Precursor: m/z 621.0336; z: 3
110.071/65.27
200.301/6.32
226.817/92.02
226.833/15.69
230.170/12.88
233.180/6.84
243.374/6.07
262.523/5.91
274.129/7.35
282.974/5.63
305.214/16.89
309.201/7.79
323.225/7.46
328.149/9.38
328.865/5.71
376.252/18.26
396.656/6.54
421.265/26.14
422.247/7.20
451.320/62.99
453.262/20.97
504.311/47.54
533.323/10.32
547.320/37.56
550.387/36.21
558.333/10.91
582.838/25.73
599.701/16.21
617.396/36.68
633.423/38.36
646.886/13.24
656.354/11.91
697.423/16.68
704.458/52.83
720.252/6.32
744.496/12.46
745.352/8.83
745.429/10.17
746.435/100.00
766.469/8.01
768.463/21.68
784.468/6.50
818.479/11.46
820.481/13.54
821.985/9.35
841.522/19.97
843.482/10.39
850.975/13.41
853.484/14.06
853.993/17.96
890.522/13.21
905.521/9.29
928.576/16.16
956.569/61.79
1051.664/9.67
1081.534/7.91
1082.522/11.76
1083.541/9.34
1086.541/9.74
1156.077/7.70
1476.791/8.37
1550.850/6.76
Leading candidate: [TMTpro]-AQIEPLHAM[Oxidation]VK[TMTpro] - near certain
Mods: a TMTpro tag on the N-terminus, oxidation on M9 and a TMTpro tag on K11
Mass error: +0.1 ppm
Matched intensity: 65%
Bond coverage: 10 of 10
Observed mass: 1860.079 Da
Fragment assignments: {"immonium H": 110.07, "cleaved tag": 305.21, "b1": 376.25, "y5-CH4SO^2": 421.27, "y1": 451.32, "y5^2": 453.26, "b2": 504.31, "b7^2": 547.32, "y2": 550.39, "y7^2": 558.33, "b8^2": 582.84, "precursor-CH4SO^3": 599.70, "b3": 617.40, "y3-CH4SO": 633.42, "b9^2": 656.35, "y3": 697.42, "y4-CH4SO": 704.46, "b4": 746.44, "y4": 768.46, "y5-CH4SO": 841.52, "b5": 843.48, "y5": 905.52, "a6": 928.58, "b6": 956.57, "y7-CH4SO": 1051.66}

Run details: Protein digestion was performed with trypsin. The peptides were measured on Orbitrap Fusion Lumos.